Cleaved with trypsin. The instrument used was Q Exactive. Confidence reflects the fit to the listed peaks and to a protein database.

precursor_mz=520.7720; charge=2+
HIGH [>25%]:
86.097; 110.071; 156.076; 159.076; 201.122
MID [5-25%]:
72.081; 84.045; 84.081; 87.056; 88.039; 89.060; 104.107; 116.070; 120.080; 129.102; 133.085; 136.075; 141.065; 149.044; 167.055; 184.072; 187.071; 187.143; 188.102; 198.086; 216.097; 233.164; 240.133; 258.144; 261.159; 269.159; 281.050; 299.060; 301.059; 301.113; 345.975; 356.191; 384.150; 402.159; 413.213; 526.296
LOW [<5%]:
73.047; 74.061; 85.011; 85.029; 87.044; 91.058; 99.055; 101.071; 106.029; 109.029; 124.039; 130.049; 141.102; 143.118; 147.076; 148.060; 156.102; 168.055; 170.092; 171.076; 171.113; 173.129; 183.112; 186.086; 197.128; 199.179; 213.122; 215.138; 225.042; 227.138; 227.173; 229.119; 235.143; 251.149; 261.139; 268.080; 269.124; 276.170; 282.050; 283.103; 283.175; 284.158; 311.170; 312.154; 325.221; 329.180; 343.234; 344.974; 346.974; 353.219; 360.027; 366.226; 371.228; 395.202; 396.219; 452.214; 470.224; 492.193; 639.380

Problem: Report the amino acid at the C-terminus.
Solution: H, histidine.

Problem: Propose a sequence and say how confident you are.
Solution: DANTLLGSIH
ID confidence: very strong

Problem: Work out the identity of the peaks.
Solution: {"156.08": "y1", "86.10": "immonium L/I", "159.08": "a2", "110.07": "immonium H", "201.12": "int. SI", "413.21": "y4", "526.30": "y5", "87.06": "immonium N", "187.07": "b2", "384.15": "b4-H2O", "216.10": "int. NT", "269.16": "y2", "88.04": "a1", "198.09": "int. NT-H2O", "258.14": "int. LGS", "301.11": "b3", "356.19": "y3", "240.13": "int. LGS-H2O", "402.16": "b4", "188.10": "int. NT-CO", "187.14": "int. TL-CO", "173.13": "int. SI-CO", "215.14": "int. TL", "197.13": "int. TL-H2O", "186.09": "int. AN", "199.18": "int. LL-CO", "227.17": "int. LL", "74.06": "immonium T", "311.17": "int. NTL-H2O", "639.38": "y6", "395.20": "y4-H2O", "143.12": "int. LG-CO", "251.15": "y2-H2O", "171.11": "int. LG", "283.10": "b3-H2O", "371.23": "int. LLGS", "183.11": "int. SI-H2O", "329.18": "int. NTL"}

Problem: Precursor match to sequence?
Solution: With a calculated m/z of 520.7722, the error comes to -0.4 ppm.